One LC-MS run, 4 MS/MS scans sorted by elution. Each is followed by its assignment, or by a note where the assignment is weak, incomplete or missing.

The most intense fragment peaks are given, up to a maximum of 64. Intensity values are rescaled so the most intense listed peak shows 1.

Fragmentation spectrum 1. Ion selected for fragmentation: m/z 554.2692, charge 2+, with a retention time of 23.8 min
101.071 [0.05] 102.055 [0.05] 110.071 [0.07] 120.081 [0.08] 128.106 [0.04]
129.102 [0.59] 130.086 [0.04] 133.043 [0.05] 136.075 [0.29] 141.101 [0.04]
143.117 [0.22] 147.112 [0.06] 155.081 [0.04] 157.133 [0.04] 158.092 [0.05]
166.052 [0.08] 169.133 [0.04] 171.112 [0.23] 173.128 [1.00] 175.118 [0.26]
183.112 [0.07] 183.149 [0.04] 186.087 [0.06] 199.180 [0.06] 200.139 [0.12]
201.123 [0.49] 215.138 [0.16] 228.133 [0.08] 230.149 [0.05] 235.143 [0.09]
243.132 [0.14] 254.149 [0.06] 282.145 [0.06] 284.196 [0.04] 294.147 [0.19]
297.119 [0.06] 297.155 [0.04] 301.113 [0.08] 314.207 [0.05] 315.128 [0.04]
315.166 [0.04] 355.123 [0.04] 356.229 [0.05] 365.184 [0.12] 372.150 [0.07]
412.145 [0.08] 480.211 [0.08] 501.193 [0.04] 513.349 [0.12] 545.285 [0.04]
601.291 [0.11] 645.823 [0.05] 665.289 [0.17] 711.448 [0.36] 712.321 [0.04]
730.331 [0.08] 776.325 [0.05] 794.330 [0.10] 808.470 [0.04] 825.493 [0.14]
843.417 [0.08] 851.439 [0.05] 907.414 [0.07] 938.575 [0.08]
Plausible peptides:
1. SLLEGQDAKM[Oxidation] [99%]
Elemental formula: C45H78N12O18S
Error: -3.5 ppm
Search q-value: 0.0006
Specificity: one end was not made by the enzyme
What each peak is: 101.071 -> immonium Q | 102.055 -> immonium E | 166.052 -> y_1+ | 173.128 -> a_2+ | 183.112 -> b_2-H2O+ | 201.123 -> b_2+ | 230.149 -> y_2-CH4SO+ | 294.147 -> y_2+ | 297.119 -> EGQ-H2O internal | 301.113 -> GQD internal | 314.207 -> b_3+ | 315.128 -> EGQ internal | 315.166 -> DAK internal | 365.184 -> y_3+ | 372.150 -> GQDA internal | 480.211 -> y_4+ | 601.291 -> y_6-CH4SO+ | 665.289 -> y_6+ | 730.331 -> y_7-CH4SO+ | 776.325 -> y_7-H2O+ | 794.330 -> y_7+ | 843.417 -> y_8-CH4SO+ | 907.414 -> y_8+

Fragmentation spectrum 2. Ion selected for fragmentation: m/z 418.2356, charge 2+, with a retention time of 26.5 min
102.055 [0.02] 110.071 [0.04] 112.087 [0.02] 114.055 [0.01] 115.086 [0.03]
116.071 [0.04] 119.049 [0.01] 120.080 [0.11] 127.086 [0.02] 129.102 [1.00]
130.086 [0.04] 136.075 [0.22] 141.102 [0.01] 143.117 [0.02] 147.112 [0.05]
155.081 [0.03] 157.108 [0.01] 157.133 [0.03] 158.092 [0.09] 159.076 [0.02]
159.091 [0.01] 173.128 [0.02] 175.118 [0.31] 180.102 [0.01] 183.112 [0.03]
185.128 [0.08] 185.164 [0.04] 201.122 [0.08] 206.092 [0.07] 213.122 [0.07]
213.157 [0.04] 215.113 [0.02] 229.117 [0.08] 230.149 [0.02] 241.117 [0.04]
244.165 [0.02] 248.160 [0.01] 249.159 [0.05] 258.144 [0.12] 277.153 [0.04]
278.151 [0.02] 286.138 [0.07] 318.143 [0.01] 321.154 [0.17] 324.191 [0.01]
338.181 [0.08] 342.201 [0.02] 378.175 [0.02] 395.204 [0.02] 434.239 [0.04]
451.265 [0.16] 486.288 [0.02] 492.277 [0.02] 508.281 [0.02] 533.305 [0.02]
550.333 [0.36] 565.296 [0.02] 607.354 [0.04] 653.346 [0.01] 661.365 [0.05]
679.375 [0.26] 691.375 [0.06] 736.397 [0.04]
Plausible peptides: no confident match

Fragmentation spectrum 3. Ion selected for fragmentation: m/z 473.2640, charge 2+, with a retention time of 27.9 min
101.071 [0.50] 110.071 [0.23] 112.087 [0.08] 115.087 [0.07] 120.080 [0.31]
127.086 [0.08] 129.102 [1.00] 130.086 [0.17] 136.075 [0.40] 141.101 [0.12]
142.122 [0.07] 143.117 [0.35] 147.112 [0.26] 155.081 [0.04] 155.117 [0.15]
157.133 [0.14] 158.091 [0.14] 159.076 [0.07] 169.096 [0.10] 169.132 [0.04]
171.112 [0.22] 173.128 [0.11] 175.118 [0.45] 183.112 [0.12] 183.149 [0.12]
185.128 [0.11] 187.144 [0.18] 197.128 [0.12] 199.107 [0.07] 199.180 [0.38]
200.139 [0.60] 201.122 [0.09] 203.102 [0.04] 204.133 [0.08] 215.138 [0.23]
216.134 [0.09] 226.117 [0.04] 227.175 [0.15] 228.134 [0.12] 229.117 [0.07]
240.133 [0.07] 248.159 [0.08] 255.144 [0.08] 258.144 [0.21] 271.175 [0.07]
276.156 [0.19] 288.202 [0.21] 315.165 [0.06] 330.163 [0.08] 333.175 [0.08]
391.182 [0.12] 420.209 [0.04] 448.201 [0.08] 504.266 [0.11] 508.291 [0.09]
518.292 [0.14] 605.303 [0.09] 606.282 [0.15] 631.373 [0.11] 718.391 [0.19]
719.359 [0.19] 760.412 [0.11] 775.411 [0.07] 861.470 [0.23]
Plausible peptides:
1. [Carbamyl]-LASLEELK [30%]
2. IIALDGDTK [20%]
3. [Carbamyl]-LASLELEK [5%]
What each peak is, assuming the first: 129.102 -> a_1+ | 130.086 -> y_1-NH3+ | 147.112 -> y_1+ | 200.139 -> a_2+ | 228.134 -> b_2+ | 315.165 -> b_3+ | 330.163 -> SLE internal | 518.292 -> y_4+ | 631.373 -> y_5+ | 718.391 -> y_6+

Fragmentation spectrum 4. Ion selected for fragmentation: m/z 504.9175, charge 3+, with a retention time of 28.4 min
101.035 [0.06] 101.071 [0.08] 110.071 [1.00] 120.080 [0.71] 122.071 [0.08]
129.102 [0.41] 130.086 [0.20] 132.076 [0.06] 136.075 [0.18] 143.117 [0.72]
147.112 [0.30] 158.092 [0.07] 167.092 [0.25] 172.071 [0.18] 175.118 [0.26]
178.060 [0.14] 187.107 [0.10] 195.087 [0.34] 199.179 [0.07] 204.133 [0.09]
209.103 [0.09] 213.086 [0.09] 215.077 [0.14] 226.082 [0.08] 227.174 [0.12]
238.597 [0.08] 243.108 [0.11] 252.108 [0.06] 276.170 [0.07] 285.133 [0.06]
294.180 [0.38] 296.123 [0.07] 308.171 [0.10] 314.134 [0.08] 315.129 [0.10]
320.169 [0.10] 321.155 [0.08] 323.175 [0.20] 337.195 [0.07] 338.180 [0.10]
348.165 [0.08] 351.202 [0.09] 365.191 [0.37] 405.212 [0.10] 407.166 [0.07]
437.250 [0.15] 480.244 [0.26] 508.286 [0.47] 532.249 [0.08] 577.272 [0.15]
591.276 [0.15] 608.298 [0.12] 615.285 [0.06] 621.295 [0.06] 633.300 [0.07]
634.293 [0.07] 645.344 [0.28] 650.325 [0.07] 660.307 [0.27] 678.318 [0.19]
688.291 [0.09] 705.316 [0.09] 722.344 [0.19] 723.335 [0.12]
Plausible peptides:
1. [Carbamidomethyl]-LGHPDTLNQGEFK [45%]
2. LGH[Carbamidomethyl]PDTLNQGEFK [25%]
What each peak is, assuming the first: 101.071 -> immonium Q | 110.071 -> immonium H | 120.080 -> immonium F | 129.102 -> y_1-H2O+ | 130.086 -> y_1-NH3+ | 143.117 -> a_1+ | 147.112 -> y_1+ | 167.092 -> GH-CO internal | 195.087 -> GH internal | 213.086 -> PD internal | 243.108 -> NQ internal | 276.170 -> y_2-H2O+ | 294.180 -> y_2+ | 296.123 -> PDT-H2O internal | 314.134 -> PDT internal | 315.129 -> QGE internal | 337.195 -> a_3+ | 365.191 -> b_3+ | 405.212 -> y_3-H2O+ | 407.166 -> GHPD internal | 480.244 -> y_4+ | 577.272 -> b_5+ | 591.276 -> y_5-NH3+ | 608.298 -> y_5+ | 650.325 -> a_6+ | 660.307 -> b_6-H2O+ | 678.318 -> b_6+ | 705.316 -> y_6-NH3+ | 722.344 -> y_6+

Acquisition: Species in the dataset: Mycobacterium tuberculosis and Homo sapiens. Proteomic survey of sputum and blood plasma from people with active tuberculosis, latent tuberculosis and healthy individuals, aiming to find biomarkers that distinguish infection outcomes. Sample details: extract: FASP tryptic digest. Proteins were cut into peptides with trypsin. How were the spectra acquired? On Q Exactive, using HCD.